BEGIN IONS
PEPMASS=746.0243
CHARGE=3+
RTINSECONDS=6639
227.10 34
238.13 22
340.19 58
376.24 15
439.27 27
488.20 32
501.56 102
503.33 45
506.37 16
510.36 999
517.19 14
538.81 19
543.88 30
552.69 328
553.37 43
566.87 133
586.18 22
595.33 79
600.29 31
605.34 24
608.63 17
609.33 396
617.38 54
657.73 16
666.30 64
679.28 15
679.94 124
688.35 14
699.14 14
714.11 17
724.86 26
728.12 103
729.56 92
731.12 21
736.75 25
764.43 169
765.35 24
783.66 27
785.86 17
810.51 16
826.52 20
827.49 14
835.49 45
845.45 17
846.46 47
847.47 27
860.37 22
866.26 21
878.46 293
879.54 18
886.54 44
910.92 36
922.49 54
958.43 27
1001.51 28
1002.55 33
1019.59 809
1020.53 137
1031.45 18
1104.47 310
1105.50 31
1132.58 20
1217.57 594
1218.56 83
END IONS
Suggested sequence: (+229.16)-C(+57.02)M(+15.99)EPDPEIPSAFNSLQR (0.99)
PTMs: a TMT 6/10/11-plex tag on the N-terminus, carbamidomethylation on C1 and oxidation on M2
Elemental formula: C92[13C]4H151N24[15N]O32S2
Precursor error: +0.3 ppm
Share of listed intensity explained: 83%
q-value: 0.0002
From protein: ADP-ribosylhydrolase ARH3 (ADPRS, Q9NX46)
Position in protein: 287-303
Neutral mass: 2235.051 Da
Stretches of unproven order: C1-E3, P4-D5, P6-E7, L15-R17
Peak identities: {"y_9-H2O²⁺": 501.56, "y_4": 503.33, "y_9²⁺": 510.36, "b_7²⁺": 552.69, "y_10²⁺": 566.87, "b_8²⁺": 609.33, "y_5": 617.38, "b_3": 666.30, "y_12²⁺": 679.94, "b_11-H2O²⁺": 728.12, "y_6": 764.43, "y_6 iso1": 765.35, "y_7": 835.49, "b_5-H2O": 860.37, "b_5": 878.46, "b_5 iso1": 879.54, "b_14²⁺": 910.92, "y_8": 922.49, "y_9-H2O": 1001.51, "y_9-NH3": 1002.55, "y_9": 1019.59, "y_9 iso1": 1020.53, "b_7": 1104.47, "b_7 iso1": 1105.50, "y_10": 1132.58, "b_8": 1217.57, "b_8 iso1": 1218.56}

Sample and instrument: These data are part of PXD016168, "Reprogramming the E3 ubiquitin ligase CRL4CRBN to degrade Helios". The sample comes from Homo sapiens. Conditions of this sample: run type: fraction series; strain: Jurkat; material: cells; health: T-cell acute lymphoblastic leukemia cell line; time: 4 hours; tmt channels: vehicle (DMSO) x3, ALV1 1 µM, ALV2 1 µM; fraction: 9. The peptides come from proteins digested with trypsin. MS instrument: Orbitrap Fusion Lumos | fragmentation: CID. Expect fragment mass errors of up to 0.5 m/z.